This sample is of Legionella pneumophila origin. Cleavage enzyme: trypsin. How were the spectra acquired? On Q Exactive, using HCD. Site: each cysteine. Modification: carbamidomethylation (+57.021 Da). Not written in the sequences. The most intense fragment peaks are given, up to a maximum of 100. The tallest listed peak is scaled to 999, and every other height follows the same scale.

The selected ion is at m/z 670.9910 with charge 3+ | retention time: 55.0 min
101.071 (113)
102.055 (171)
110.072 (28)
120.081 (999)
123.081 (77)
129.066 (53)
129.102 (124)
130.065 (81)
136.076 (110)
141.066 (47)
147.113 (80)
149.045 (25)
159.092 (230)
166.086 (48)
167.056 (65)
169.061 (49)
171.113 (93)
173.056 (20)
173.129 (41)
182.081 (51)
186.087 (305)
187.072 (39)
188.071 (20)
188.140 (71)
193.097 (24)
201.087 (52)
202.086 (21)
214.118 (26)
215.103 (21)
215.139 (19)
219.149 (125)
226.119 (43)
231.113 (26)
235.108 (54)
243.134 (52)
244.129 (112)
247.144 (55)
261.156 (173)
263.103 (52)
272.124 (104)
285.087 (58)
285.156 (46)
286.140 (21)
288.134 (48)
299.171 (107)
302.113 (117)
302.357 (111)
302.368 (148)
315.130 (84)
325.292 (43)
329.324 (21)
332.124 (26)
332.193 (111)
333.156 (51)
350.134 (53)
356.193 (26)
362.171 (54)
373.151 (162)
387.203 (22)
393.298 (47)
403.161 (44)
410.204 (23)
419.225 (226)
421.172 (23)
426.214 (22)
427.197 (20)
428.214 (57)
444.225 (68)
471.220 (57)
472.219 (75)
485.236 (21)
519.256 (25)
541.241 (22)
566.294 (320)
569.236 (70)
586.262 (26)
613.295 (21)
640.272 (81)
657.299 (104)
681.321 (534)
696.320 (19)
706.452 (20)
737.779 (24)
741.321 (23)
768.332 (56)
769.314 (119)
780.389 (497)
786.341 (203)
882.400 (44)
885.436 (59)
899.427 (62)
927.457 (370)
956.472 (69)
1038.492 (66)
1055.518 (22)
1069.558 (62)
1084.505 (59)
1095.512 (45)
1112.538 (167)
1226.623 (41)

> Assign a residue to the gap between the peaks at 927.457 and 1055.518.
The difference is 128.061, which corresponds to glutamine (Q), residue mass 128.059.

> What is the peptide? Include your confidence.
WDAVNAELGQFVDFSANK (prob. 99%)

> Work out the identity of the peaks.
imm(Q) = 101.071, imm(E) = 102.055, imm(F) = 120.081, y1-H2O = 129.102, y1 = 147.113, imm(W) = 159.092, AV internal = 171.113, NA internal = 186.087, DA internal = 187.072, AE internal = 201.087, VN internal = 214.118, VD internal = 215.103, EL-CO internal = 215.139, FV-CO internal = 219.149, FS internal = 235.108, EL internal = 243.134, y2-NH3 = 244.129, FV internal = 247.144, y2 = 261.156, DF internal = 263.103, AVN internal = 285.156, DAV internal = 286.140, LGQ internal = 299.171, b2 = 302.113, NAE internal = 315.130, DFS-H2O internal = 332.124, y3 = 332.193, GQF internal = 333.156, DFS internal = 350.134, AVNA internal = 356.193, FVD internal = 362.171, b3 = 373.151, y4 = 419.225, DFSA internal = 421.172, NAEL internal = 428.214, a4 = 444.225, b4 = 472.219, y9-H2O²⁺ = 519.256, y5 = 566.294, b5-NH3 = 569.236, b5 = 586.262, b6-NH3 = 640.272, b6 = 657.299, y6 = 681.321, b7-H2O = 768.332, b7-NH3 = 769.314, y7 = 780.389, b7 = 786.341, b8-NH3 = 882.400, b8 = 899.427, y8 = 927.457, y9-NH3 = 1038.492, y9 = 1055.518, b10 = 1084.505, y10-NH3 = 1095.512, y10 = 1112.538

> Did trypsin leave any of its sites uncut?
Missed sites: 0.